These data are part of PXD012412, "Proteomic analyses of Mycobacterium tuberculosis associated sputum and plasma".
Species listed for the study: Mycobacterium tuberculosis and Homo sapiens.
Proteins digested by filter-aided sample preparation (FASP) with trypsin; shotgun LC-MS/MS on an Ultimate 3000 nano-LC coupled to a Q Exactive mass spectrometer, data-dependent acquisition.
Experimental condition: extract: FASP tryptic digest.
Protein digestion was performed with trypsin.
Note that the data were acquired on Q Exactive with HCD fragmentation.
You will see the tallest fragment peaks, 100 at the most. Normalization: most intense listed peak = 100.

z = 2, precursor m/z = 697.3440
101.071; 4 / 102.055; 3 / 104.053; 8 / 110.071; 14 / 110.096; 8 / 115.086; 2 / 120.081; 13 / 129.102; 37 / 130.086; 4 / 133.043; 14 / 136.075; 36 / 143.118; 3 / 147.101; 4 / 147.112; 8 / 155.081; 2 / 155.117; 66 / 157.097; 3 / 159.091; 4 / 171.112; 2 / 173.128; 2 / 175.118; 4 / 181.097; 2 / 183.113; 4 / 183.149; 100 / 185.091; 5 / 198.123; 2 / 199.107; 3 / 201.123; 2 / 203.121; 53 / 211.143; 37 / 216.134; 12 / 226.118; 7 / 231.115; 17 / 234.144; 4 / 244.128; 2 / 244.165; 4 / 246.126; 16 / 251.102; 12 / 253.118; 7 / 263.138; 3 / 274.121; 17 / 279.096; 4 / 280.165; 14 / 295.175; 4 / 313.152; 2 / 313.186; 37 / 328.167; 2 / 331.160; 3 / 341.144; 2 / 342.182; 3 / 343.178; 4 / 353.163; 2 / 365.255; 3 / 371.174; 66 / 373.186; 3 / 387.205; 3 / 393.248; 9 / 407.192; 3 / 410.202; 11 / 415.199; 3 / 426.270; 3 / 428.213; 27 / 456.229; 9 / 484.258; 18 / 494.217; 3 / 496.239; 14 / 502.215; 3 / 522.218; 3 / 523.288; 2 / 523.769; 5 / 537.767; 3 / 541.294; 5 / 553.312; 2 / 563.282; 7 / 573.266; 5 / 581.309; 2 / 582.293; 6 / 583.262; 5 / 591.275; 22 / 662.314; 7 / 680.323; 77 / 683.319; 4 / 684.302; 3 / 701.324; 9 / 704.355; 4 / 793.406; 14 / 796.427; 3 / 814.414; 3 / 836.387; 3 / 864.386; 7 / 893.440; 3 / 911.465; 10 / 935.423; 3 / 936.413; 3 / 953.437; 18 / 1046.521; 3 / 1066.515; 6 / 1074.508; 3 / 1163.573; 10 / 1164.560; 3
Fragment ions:
  253.118 y2
  496.239 y4
  680.323 y6
  793.406 y7
  953.437 y8
  1066.515 y9
  1163.573 y10
  582.293 y10(2+)
  231.115 b2
  328.167 b3
  662.314 y6-H2O
  935.423 y8-H2O
  936.413 y8-NH3
  203.121 a2
  295.175 int. PSK-H2O
  313.152 int. SKD-H2O
  313.186 int. PSK
  331.160 int. SKD
  342.182 int. MPI
  371.174 int. PIC(cam)
  387.205 int. IC(cam)L
  407.192 int. KDY
  426.270 int. LPSK
  428.213 int. PSKD
  484.258 int. PIC(cam)L
  502.215 int. MPIC(cam)
  581.309 int. PIC(cam)LP
  591.275 int. PSKDY
  104.053 imm(M)
  133.043 imm(C(cam))
  136.075 imm(Y)
Proposed peptide: VMPIC(cam)LPSKDYA - 0.99
Formula: C62H100N14O18S2 | Precursor mass error: -3.4 ppm | Share of listed intensity explained: 46% | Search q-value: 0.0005 | Observed mass: 1392.673 Da